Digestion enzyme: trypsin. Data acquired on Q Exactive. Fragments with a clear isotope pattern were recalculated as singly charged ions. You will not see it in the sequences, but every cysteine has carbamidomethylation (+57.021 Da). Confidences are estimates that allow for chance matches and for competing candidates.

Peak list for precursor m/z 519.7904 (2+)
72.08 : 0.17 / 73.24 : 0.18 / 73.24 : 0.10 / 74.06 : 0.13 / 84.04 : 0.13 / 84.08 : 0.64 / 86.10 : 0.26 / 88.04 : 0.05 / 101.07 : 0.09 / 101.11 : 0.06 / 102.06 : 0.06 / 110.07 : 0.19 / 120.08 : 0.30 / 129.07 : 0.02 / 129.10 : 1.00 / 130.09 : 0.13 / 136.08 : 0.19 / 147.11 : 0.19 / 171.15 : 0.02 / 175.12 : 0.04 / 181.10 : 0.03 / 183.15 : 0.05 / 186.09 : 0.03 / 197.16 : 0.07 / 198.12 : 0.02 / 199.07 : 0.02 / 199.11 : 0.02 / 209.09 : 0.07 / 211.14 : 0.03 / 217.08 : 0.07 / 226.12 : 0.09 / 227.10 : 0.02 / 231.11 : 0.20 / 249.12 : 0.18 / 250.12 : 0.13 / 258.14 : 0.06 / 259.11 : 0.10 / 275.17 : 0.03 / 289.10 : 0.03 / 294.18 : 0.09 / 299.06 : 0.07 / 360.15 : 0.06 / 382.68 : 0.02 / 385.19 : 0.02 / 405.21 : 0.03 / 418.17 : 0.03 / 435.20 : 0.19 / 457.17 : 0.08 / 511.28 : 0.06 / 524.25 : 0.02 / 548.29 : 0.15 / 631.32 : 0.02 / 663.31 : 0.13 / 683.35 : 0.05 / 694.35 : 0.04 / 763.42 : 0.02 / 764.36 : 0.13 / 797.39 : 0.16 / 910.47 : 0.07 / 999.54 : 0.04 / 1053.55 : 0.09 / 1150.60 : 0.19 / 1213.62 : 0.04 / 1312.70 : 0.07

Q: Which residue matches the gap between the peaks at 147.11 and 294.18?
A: Subtraction gives 147.07, which matches the residue mass of phenylalanine (F) (147.07).

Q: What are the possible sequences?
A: KINFNQFK
Reliability: 99%

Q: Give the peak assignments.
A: 84.04 [immonium Q-NH3]; 84.08 [immonium K-NH3]; 86.10 [immonium L/I]; 101.07 [immonium Q]; 101.11 [a1]; 120.08 [immonium F]; 129.10 [y1-H2O]; 130.09 [y1-NH3]; 147.11 [y1]; 294.18 [y2]; 405.21 [y3-NH3]; 511.28 [prec-NH3++]; 683.35 [y5]; 797.39 [y6]; 910.47 [y7]

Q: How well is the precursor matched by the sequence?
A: theoretical_mz=519.7902; error=+0.4 ppm.